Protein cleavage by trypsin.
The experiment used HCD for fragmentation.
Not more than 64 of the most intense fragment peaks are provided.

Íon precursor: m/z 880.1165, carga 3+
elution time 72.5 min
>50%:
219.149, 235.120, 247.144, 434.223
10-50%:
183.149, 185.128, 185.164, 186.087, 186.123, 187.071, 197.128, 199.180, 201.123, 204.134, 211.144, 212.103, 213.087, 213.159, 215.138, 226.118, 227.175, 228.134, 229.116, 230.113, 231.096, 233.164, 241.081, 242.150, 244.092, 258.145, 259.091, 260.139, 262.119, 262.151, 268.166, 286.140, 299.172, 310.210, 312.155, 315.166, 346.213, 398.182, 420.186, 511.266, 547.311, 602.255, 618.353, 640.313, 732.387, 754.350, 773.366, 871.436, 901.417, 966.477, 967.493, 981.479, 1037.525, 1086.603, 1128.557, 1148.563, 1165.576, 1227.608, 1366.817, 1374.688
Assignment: VFVQPHYLENFVQASFNALTEGK
Estimated confidence: 99%
Formula: C123H180N30O35; Error: +1.9 ppm; Intensity explained: 45%; Cleavages seen: 13 of 22; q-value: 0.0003
Peak identities:
y(2)-H2O 186.123
y(2) 204.134
a(2) 219.149
b(2) 247.144
internal VQA 299.172
y(3)-H2O 315.166
b(3) 346.213
internal PHY 398.182
internal ASFN 420.186
y(4) 434.223
internal PHYL 511.266
y(5) 547.311
y(6) 618.353
y(7) 732.387
internal PHYLEN 754.350
b(7) 871.436
y(9) 966.477
b(8)-NH3 967.493
y(10) 1037.525
y(11)-NH3 1148.563
y(11) 1165.576
b(10) 1227.608
b(11) 1374.688